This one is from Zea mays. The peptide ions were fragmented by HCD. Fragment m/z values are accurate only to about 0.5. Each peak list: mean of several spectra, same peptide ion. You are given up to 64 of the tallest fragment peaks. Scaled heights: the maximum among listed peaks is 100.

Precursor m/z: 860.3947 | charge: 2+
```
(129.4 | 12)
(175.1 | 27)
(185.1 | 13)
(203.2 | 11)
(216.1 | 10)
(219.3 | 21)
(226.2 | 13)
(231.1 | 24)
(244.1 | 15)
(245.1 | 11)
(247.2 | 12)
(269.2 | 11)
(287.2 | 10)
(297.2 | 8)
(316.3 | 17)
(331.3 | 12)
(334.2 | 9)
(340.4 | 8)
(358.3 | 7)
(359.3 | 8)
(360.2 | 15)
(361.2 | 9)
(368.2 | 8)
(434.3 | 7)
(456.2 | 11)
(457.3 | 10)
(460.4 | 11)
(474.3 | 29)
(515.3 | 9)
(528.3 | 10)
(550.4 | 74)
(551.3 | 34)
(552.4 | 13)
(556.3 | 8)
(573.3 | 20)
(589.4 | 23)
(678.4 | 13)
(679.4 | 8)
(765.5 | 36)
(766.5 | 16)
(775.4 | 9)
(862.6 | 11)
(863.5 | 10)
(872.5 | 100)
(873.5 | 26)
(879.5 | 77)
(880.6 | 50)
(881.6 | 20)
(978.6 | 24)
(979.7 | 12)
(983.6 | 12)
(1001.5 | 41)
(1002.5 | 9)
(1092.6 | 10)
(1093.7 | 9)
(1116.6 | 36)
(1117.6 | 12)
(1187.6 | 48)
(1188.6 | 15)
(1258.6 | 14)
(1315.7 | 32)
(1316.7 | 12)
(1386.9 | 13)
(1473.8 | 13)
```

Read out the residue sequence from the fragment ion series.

The precursor appears at m/z 860.3947 with charge 2+; its neutral mass is 1718.775 Da.

From a start of water plus a proton (19.018), the y ions read from the C-terminal end:
y1 175.1: +156.1 = R
y ion 331.3: +156.2 = a gap that may be R, or G + V (this step gives no order)
y ion 460.4: +129.1 = E
y ion 589.4: +129.0 = E
y ion 775.4: +186.0 = a gap that may be W, or A + D, or E + G, or S + V (this step gives no order)
y ion 872.5: +97.1 = P
y ion 1001.5: +129.0 = E
y ion 1116.6: +115.1 = D
y ion 1187.6: +71.0 = A
y ion 1258.6: +71.0 = A
y ion 1315.7: +57.1 = G
y ion 1473.8: +158.1 = a gap that may be A + S, or G + T (this step gives no order)
From the final y ion to the whole peptide (MH+): 246.0 = a gap that may be D + M, or F + V, or M(+15.99) + V (this step gives no order)

We read the b series from the N-terminus, starting from a proton (1.007):
b2 247.2: +246.2 = a gap that may be D + M, or F + V, or M(+15.99) + V (this step gives no order)
b3 334.2: +87.0 = S

b 334.2 plus y 1315.7 differs from the neutral mass plus two protons by 70.9 = A

Combined: {246.2}SAGAADEP{186.0}EE{156.2}R. These steps give only the mass of each gap.

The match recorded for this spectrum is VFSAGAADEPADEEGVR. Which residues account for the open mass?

VF accounts for the 246.2 gap (calc. 246.137).
AD accounts for the 186.0 gap (calc. 186.064).
GV accounts for the 156.2 gap (calc. 156.090).
The whole peptide comes to 1718.775 Da, against 1718.775 measured.

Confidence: secure
Labelled peaks: 175.1 -> y(1); 331.3 -> y(3); 460.4 -> y(4); 589.4 -> y(5); 775.4 -> y(7); 872.5 -> y(8); 1001.5 -> y(9); 1116.6 -> y(10); 1187.6 -> y(11); 1258.6 -> y(12); 1315.7 -> y(13); 1473.8 -> y(15); 247.2 -> b(2); 334.2 -> b(3); 316.3 -> b(3)-H2O; 515.3 -> b(6)-H2O; 219.3 -> a(2); 434.3 -> a(5); 873.5 -> y(8) 13C; 1002.5 -> y(9) 13C; 1117.6 -> y(10) 13C; 1188.6 -> y(11) 13C; 1316.7 -> y(13) 13C